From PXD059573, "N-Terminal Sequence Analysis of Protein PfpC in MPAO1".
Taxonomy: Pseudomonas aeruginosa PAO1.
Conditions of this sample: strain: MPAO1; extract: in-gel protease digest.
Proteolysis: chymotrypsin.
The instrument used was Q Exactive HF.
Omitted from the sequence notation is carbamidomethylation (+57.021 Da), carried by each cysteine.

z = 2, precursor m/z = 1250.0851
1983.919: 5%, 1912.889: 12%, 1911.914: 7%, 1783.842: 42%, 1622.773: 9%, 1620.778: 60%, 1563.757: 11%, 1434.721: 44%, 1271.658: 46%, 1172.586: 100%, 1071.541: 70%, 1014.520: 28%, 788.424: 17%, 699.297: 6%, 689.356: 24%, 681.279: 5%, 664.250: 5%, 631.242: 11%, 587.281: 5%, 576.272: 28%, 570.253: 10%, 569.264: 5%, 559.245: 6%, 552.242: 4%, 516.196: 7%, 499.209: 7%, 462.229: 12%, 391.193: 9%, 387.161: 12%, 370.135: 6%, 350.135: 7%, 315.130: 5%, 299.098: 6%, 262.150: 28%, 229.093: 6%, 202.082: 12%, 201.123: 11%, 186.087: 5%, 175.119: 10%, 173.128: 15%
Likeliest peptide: SISNNAEYGEYVTGPEVINAESR
Match confidence: 0.99
Mass error: -0.2 ppm
Intensity explained: 92%
Bonds covered: 18 of 22
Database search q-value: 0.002
Protein: Ketol-acid reductoisomerase (NADP(+)) (ilvC, Q9HVA2)
Species: Pseudomonas aeruginosa
Neutral mass: 2498.156 Da
Order taken from the database: S1-I2, S3-N5, P15-E16
Peak identities: y1 at 175.12, y2 at 262.15, y3 at 391.19, y4 at 462.23, y5 at 576.27, y6 at 689.36, y7 at 788.42, y9 at 1014.52, y10 at 1071.54, y11 at 1172.59, y12 at 1271.66, y13 at 1434.72, y14 at 1563.76, y15 at 1620.78, y16 at 1783.84, y17 at 1912.89, y18 at 1983.92, b2 at 201.12, b6 at 587.28, y5-NH3 at 559.25, b5-NH3 at 499.21, b6-H2O at 569.26, b6-NH3 at 570.25, b7-NH3 at 699.30, a2 at 173.13, NA internal at 186.09, SN internal at 202.08, NN internal at 229.09, NAE internal at 315.13, EYG internal at 350.14, SNNA internal at 387.16